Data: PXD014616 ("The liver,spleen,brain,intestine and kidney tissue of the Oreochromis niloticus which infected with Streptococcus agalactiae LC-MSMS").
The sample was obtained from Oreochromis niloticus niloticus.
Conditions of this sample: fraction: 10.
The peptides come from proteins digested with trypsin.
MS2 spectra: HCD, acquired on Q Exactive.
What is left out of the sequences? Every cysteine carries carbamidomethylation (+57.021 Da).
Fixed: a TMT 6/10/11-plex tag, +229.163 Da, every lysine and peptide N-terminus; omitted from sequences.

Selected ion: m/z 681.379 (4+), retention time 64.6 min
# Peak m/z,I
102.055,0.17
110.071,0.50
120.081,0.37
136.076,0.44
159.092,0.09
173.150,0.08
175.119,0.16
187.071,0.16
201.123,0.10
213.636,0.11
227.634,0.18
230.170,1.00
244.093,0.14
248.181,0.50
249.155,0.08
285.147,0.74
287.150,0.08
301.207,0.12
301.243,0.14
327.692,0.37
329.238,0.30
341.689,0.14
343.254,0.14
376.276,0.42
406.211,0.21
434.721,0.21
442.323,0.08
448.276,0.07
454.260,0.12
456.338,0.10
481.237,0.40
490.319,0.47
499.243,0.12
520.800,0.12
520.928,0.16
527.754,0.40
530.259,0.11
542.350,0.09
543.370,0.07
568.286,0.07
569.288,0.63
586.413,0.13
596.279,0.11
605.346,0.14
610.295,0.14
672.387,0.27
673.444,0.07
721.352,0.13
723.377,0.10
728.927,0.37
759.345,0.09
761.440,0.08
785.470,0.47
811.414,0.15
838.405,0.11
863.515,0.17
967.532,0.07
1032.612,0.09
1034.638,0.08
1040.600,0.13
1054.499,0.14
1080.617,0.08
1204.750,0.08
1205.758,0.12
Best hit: SHDIEGEGVILFRPPQLN(deam)NK (confidence 98%)
Explained intensity: 60%; Cleavages seen: 14 of 19; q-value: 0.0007; Species: Oreochromis niloticus; Observed mass: 2721.487 Da
Assigned peaks: 102.055 = imm(E) | 110.071 = imm(H) | 120.081 = imm(F) | 187.071 = int(EG) | 227.634 = b2^2+ | 230.170 = whole tag | 244.093 = int(GEG) | 285.147 = b3^2+ | 341.689 = b4^2+ | 376.276 = y1 | 406.211 = b5^2+ | 434.721 = b6^2+ | 454.260 = b2 | 490.319 = y2 | 499.243 = b7^2+ | 520.800 = y7^2+ | 527.754 = b8^2+ | 568.286 = b9-H2O^2+ | 569.288 = b3 | 605.346 = y3 | 672.387 = y9^2+ | 728.927 = y10^2+ | 785.470 = y11^2+ | 811.414 = b5 | 863.515 = y13^2+ | 1040.600 = y7 | 1054.499 = b8